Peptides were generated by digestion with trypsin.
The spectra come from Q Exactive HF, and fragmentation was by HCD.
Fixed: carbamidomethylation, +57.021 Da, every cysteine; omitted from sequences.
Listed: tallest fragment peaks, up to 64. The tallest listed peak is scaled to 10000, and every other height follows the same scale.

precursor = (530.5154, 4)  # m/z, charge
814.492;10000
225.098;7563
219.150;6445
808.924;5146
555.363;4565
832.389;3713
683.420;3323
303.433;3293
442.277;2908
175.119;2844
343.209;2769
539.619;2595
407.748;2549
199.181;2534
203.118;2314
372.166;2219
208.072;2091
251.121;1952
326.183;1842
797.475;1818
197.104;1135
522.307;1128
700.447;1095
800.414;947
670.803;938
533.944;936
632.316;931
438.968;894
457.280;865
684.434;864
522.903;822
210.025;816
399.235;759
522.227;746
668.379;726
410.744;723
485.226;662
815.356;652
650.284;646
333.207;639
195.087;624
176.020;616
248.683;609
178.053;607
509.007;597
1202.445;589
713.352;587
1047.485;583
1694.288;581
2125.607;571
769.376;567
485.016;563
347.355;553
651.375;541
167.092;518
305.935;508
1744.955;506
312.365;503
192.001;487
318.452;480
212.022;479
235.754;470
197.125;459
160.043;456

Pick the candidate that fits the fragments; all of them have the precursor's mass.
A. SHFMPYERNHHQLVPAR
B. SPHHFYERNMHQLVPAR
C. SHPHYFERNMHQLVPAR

(A)

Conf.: firm, 99%
Matched peaks: 175.119: y(1), 197.104: a(2), 225.098: b(2), 326.183: y(3)-NH3, 343.209: y(3), 372.166: b(3), 410.744: y(7)^2, 442.277: y(4), 539.619: y(13)^3, 555.363: y(5), 632.316: y(15)^3, 650.284: b(10)^2, 683.420: y(6), 800.414: y(13)-NH3^2, 808.924: y(13)^2